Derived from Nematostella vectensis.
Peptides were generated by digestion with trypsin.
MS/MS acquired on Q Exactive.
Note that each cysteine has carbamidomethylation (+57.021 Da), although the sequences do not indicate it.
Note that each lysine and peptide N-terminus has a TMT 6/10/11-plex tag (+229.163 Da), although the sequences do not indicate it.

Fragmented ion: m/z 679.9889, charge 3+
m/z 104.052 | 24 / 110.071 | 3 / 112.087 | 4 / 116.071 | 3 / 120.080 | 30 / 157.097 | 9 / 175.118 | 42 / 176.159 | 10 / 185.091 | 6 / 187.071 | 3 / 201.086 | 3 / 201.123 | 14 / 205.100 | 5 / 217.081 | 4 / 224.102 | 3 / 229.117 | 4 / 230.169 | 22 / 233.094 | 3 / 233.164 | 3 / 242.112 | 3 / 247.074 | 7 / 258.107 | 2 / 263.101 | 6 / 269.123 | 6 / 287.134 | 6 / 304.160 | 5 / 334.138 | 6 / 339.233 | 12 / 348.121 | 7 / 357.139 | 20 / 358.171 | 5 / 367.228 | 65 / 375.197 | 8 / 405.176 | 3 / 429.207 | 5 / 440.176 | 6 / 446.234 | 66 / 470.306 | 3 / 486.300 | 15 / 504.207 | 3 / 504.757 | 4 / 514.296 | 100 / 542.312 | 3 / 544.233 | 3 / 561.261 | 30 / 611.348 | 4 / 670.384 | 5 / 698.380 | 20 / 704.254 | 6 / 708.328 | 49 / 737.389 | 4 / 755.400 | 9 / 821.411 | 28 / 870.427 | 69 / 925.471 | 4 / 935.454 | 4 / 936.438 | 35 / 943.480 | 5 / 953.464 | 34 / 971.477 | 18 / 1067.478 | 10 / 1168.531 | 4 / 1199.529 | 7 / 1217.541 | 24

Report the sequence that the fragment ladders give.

The precursor ion (m/z 679.9889, charge 3+) has a neutral mass of 2036.945 Da.

y series from the C-terminal end, starting value H2O + H+ (19.018):
y1 175.118: +156.100 = R
y2 304.160: +129.042 = E
y3 375.197: +71.037 = A
y4 446.234: +71.037 = A
y5 561.261: +115.027 = D
y6 708.328: +147.067 = F
y7 821.411: +113.083 = L/I
y8 936.438: +115.027 = D
y9 1067.478: +131.040 = M
y10 1168.531: +101.053 = T
The gap from the last y ion to the whole peptide (MH+) is 869.42, which corresponds to a gap that this step does not resolve

With a proton (1.007) as the starting point, the b ladder from the N-terminus reads:
b1 367.228: +366.221 = H with the terminal +229.16
b2 514.296: +147.068 = F
b3 611.348: +97.052 = P
b4 698.380: +87.032 = S
b5 755.400: +57.020 = G
b6 870.427: +115.027 = D
b7 971.477: +101.050 = T
b9 1217.541: +246.064 = tentatively D + M, order unknown

Sequence matched: HFPSGDTMDIFDAAER (theoretical mass 2036.946 Da). These steps cannot tell L from I.

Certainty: confident
Identified fragments: 175.118 = y1 | 304.160 = y2 | 375.197 = y3 | 446.234 = y4 | 561.261 = y5 | 708.328 = y6 | 821.411 = y7 | 936.438 = y8 | 1067.478 = y9 | 1168.531 = y10 | 367.228 = b1 | 514.296 = b2 | 611.348 = b3 | 698.380 = b4 | 755.400 = b5 | 870.427 = b6 | 971.477 = b7 | 1217.541 = b9 | 287.134 = y2-NH3 | 358.171 = y3-NH3 | 429.207 = y4-NH3 | 544.233 = y5-NH3 | 737.389 = b5-H2O | 953.464 = b7-H2O | 1199.529 = b9-H2O | 339.233 = a1 | 486.300 = a2 | 670.384 = a4 | 943.480 = a7 | 157.097 = int PS-CO | 185.091 = int PS | 187.071 = int DA | 201.086 = int AE | 201.123 = int DI-CO | 205.100 = int TM-CO | 217.081 = int DT | 224.102 = int PSG-H2O | 229.117 = int DI | 233.094 = int TM | 242.112 = int PSG | 247.074 = int MD | 258.107 = int DAA | 263.101 = int FD | 334.138 = int FDA | 348.121 = int DTM | 357.139 = int PSGD | 405.176 = int FDAA | 104.052 = imm(M) | 110.071 = imm(H) | 112.087 = imm(R-NH3) | 120.080 = imm(F) | 230.169 = whole tag